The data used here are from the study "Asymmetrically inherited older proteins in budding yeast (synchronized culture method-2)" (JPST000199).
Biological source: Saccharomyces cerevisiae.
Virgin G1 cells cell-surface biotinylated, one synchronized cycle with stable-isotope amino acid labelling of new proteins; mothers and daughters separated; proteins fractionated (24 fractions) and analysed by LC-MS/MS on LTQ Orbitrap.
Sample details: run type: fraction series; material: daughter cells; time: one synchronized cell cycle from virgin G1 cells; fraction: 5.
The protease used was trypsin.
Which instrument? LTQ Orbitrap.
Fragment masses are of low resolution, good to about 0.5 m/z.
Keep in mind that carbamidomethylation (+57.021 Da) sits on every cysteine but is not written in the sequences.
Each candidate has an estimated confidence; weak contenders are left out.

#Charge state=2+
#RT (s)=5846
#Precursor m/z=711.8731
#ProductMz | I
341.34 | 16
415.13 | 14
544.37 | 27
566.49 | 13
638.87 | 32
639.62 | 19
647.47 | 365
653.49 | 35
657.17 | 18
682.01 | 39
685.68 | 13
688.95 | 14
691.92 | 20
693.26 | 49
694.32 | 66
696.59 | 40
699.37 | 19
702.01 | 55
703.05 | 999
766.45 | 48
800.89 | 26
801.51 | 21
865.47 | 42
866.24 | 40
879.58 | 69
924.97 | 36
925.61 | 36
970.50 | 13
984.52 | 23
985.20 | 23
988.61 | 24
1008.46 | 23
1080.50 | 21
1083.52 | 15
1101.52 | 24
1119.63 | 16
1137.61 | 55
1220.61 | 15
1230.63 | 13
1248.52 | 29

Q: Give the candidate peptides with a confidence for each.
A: EREEILSMIFR (99%)

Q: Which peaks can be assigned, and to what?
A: b4 at 544.37, y10²⁺ at 647.47, y5 at 653.49, p-H2O²⁺ at 703.05, y6 at 766.45, y7 at 879.58, b8-H2O at 970.50, b8 at 988.61, y8 at 1008.46, b9-H2O at 1083.52, b9 at 1101.52, y9 at 1137.61, b10-H2O at 1230.63, b10 at 1248.52

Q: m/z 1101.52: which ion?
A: That's b9 at m/z 1101.52, in other words the first 9 residues (EREEILSMI), charge 1+.

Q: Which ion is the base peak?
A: The ion at m/z 703.05 is p-H2O²⁺, corresponding to the whole peptide after loss of water.

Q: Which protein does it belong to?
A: Epsin-3 (ENT3, P47160), residues 64 to 74.

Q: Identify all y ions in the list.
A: y5, y6, y7, y8, y9 and y10.